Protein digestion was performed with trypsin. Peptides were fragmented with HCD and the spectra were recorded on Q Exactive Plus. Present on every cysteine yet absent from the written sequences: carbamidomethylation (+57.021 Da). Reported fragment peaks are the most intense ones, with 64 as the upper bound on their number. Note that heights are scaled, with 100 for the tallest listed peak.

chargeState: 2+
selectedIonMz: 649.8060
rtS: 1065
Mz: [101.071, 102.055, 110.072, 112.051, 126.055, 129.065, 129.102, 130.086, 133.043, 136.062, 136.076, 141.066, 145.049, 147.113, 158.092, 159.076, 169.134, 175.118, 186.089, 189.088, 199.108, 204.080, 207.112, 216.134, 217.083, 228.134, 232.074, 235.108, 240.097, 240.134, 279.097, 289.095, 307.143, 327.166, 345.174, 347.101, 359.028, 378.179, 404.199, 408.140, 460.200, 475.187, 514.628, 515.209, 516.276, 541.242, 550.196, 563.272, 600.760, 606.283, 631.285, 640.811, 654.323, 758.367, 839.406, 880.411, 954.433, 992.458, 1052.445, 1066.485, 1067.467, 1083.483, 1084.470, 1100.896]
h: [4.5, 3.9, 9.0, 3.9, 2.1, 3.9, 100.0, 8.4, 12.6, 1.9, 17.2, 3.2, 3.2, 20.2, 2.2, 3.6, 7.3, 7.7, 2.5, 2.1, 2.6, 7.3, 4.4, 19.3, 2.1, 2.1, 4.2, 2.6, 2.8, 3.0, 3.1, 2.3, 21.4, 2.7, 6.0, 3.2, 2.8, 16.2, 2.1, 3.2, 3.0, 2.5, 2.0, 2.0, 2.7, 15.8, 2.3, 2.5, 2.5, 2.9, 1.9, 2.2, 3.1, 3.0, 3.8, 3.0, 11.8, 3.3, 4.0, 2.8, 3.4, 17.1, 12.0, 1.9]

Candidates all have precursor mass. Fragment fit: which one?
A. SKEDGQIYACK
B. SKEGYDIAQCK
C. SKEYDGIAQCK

Answer: A
The number of matched b and y ions is 14 for A, 8 for B and 8 for C.

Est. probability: 0.99
Explained peaks:
101.07,imm(Q)
102.06,imm(E)
129.10,y1-H2O
130.09,y1-NH3
133.04,imm(C(cam))
136.08,imm(Y)
147.11,y1
158.09,int GQ-CO
186.09,int GQ
199.11,b2-NH3
204.08,int AC-CO
207.11,int YA-CO
216.13,b2
232.07,int AC
235.11,int YA
307.14,y2
327.17,b3-H2O
345.17,b3
378.18,y3
460.20,b4
541.24,y4
606.28,y10²⁺
654.32,y5
758.37,b7
839.41,y7
954.43,y8
992.46,b9
1083.48,y9